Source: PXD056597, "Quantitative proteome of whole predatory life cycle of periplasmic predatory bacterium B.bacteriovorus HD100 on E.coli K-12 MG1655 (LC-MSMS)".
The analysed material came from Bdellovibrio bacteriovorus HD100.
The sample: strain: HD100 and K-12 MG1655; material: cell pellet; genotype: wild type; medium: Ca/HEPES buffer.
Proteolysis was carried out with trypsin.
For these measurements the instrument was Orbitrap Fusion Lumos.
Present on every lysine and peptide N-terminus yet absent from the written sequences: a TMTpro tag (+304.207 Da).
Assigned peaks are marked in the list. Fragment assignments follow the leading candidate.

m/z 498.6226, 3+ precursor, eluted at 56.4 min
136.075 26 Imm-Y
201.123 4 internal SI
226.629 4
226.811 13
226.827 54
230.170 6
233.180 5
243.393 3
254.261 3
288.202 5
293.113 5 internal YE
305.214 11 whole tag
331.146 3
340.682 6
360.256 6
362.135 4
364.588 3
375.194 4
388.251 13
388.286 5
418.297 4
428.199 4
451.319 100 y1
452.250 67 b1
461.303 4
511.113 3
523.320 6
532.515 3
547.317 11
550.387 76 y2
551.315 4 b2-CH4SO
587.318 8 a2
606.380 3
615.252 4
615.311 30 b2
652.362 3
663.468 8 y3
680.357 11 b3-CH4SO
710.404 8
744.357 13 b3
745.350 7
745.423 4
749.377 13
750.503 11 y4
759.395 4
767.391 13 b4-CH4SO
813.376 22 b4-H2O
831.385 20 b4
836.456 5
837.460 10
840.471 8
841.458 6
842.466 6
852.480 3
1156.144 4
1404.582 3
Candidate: M(+15.99)YESIVK - high, 99%
Chemical formula: C55[13C]14H114N10[15N]4O19S
Monoisotopic mass: 1492.8456 Da
Error: +0.2 ppm
Explained intensity: 61%
Backbone bonds with an ion: 6 of 6
Source protein: DNA-directed RNA polymerase subunit beta (rpoB, Q6MJ09)
Protein's organism: Bdellovibrio bacteriovorus
Measured neutral mass: 1492.846 Da